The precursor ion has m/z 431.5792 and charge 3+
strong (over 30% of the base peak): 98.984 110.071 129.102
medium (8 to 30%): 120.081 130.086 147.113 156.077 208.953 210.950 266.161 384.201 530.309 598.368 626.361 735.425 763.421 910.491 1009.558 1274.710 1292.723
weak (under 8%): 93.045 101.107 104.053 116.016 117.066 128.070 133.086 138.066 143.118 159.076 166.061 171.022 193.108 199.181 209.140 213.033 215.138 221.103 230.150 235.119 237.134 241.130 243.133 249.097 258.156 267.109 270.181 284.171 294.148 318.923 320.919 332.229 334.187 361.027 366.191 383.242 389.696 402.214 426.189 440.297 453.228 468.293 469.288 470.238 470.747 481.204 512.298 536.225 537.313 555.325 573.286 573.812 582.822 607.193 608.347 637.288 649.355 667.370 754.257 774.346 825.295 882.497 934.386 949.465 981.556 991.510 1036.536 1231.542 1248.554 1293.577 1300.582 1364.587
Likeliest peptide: TRPLSAHFVHK (confidence 99%)
PTMs: none
Elemental formula: C59H93N19O14
Bond coverage: 8 of 10
Assignments: y1 (147.113) | y2 (284.171) | y3 (383.242) | y4 (530.309) | y5 (667.370) | y5^2 (334.187) | b2 (258.156) | b4 (468.293) | b5 (555.325) | b6 (626.361) | b7 (763.421) | b8 (910.491) | b9 (1009.558) | b10^2 (573.812) | y1-H2O (129.102) | y1-NH3 (130.086) | y2-H2O (266.161) | y4-H2O (512.298) | b2-NH3 (241.130) | b5-H2O (537.313) | b6-H2O (608.347) | a4 (440.297) | a6 (598.368) | a7 (735.425) | a8 (882.497) | p (1292.723) | int. SA (159.076) | int. VH-CO (209.140) | int. VH (237.134) | int. HFV (384.201) | imm. K (101.107) | imm. H (110.071) | imm. F (120.081)

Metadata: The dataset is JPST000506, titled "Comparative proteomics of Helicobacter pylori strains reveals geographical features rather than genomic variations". The sample: organism: Helicobacter pylori. The peptides come from proteins digested with trypsin.